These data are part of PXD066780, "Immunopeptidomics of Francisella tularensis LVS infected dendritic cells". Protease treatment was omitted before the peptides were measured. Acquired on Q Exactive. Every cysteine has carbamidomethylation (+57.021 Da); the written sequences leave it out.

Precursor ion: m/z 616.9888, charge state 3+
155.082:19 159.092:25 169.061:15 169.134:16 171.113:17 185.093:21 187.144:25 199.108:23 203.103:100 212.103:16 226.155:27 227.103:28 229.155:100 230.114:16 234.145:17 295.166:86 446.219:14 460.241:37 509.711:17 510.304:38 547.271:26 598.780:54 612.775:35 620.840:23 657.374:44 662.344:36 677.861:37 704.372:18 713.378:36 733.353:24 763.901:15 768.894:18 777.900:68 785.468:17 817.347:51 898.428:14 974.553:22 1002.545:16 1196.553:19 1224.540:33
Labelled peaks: 295.166 [y2] | 226.155 [b2] | 510.304 [b5] | 657.374 [b6] | 785.468 [b7] | 620.840 [b12^2] | 677.861 [b13^2] | 713.378 [b14^2] | 777.900 [b15^2] | 704.372 [b14-18^2] | 768.894 [b15-18^2]
Assignment: KPNGIFKGPTAENAEYL
Confidence: 99%
Mods: none | Elemental formula: C84H129N21O26 | Share of listed intensity explained: 33% | From protein: Epidermal growth factor receptor (Egfr, Q01279) | Protein positions: 1182-1198 | Residues the ladder does not order: K1-P2, N3-I5, G8-E12, Y16-L17